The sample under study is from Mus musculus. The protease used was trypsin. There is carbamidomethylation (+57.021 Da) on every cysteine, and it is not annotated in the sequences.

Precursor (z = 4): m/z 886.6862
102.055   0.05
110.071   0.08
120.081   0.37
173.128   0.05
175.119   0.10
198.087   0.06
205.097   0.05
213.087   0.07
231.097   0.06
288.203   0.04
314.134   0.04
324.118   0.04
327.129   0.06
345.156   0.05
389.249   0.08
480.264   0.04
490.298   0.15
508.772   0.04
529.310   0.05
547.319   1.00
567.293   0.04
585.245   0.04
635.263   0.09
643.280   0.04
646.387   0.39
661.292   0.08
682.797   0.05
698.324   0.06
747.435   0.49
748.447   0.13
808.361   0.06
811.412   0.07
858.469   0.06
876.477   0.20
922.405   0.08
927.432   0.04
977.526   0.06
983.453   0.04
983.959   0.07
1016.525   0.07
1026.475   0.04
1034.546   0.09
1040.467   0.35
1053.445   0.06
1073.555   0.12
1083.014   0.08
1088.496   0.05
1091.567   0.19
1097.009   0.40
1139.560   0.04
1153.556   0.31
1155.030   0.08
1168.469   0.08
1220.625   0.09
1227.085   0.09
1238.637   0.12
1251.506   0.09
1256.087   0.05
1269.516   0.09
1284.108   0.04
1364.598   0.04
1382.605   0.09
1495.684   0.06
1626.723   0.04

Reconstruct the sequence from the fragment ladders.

Neutral mass 3542.716 Da (precursor m/z 886.6862, 4+).

The y ladder begins at 19.018 (water plus a proton) and is read from the C-terminus:
y1 175.119: +156.101 = R
y2 288.203: +113.084 = L/I
y3 389.249: +101.046 = T
y4 490.298: +101.049 = T
y5 547.319: +57.021 = G
y6 646.387: +99.068 = V
y7 747.435: +101.048 = T
y8 876.477: +129.042 = E
y9 977.526: +101.049 = T
y10 1034.546: +57.020 = G
y11 1091.567: +57.021 = G
y12 1238.637: +147.070 = F
Delta (MH+ - last y): 2305.09 = a gap (residues unknown)

The b series is read from the N-terminus and starts from a proton (1.007):
b ion 324.118: +323.111 = a gap that could be C(+57.02) + Y
b ion 661.292: +337.174 = a gap (residues unknown)
b ion 808.361: +147.069 = F
b ion 922.405: +114.044 = N
b ion 1053.445: +131.040 = M
b ion 1168.469: +115.024 = D
b ion 1269.516: +101.047 = T
b ion 1382.605: +113.089 = L/I
b ion 1495.684: +113.079 = L/I
b ion 1626.723: +131.039 = M

Given the precursor mass, the b ion at 1626.723 and the y ion at 1238.637 break bonds that are 679.37 apart: a gap (residues unknown)

The steps fix <gap 323.111><gap 337.174>FNMDTLLM<gap 679.37>FGGTETVGTTLR, where a mass stands for residues that they leave open. L is written for L/I.

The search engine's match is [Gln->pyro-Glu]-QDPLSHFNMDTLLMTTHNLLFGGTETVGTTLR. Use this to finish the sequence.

- [Gln->pyro-Glu]-QDP: calculated 323.112, observed 323.111
- LSH: calculated 337.175, observed 337.174
- TTHNLL: calculated 679.365, observed 679.37
Whole peptide: calculated 3542.717 Da, measured 3542.716.

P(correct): 0.99
Labelled peaks: 102.055 imm. E | 110.071 imm. H | 120.081 imm. F | 175.119 y1 | 205.097 int. FG | 213.087 int. DP | 231.097 int. TE | 288.203 y2 | 324.118 b3 | 389.249 y3 | 480.264 y9-H2O^2+ | 490.298 y4 | 508.772 y10-H2O^2+ | 529.310 y5-H2O | 547.319 y5 | 635.263 b11^2+ | 643.280 b6-H2O | 646.387 y6 | 661.292 b6 | 682.797 b12-H2O^2+ | 747.435 y7 | 808.361 b7 | 876.477 y8 | 922.405 b8 | 977.526 y9 | 983.453 b17^2+ | 983.959 b17^2+ isotope | 1034.546 y10 | 1040.467 b18^2+ | 1053.445 b9 | 1073.555 y11-H2O | 1088.496 b19-NH3^2+ | 1091.567 y11 | 1097.009 b19^2+ | 1153.556 b20^2+ | 1168.469 b10 | 1220.625 y12-H2O | 1227.085 b21^2+ | 1238.637 y12 | 1251.506 b11-H2O | 1269.516 b11 | 1284.108 b23^2+ | 1364.598 b12-H2O | 1382.605 b12 | 1495.684 b13 | 1626.723 b14